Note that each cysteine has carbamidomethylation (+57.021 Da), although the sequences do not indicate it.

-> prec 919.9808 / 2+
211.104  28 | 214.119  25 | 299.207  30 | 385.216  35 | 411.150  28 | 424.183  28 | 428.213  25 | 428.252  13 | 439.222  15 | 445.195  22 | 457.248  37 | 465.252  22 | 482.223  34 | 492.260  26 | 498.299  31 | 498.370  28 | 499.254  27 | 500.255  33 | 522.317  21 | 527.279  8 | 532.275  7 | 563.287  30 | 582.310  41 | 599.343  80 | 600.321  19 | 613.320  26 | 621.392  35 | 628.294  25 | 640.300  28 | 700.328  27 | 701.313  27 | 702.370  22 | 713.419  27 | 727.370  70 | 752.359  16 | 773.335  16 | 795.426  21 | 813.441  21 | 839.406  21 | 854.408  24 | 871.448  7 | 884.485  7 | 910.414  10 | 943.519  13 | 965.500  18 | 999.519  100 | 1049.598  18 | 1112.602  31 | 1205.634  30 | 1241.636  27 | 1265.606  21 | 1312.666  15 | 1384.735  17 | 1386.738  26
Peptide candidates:
1. VNLEAAELGEISDIHTK | confident, 99%
Mods: none; Chemical formula: C79H131N21O29; Matched intensity: 36%; Bond coverage: 9 of 16; Organism: Mus musculus; Precursor neutral mass: 1837.947 Da
Explained peaks: 214.119 b2 | 299.207 a3 | 385.216 y3 | 428.213 internal NLEA | 439.222 b4-NH3 | 498.299 y4 | 500.255 y9 2+ | 527.279 b5 | 613.320 y5 | 727.370 b7 | 795.426 y7-H2O | 813.441 y7 | 999.519 y9 | 1112.602 y10 | 1241.636 y11 | 1312.666 y12

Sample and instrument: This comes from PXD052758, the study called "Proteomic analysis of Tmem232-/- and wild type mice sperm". This one is from Mus musculus. Conditions of this sample: material: sperm from caudal epididymis; time: 8 weeks old; multiplexed genotypes: Tmem232 knockout and wild type. Proteins were proteolysed with trypsin. Instrument | timsTOF Pro. Note that fragments of known charge are reported as if singly charged.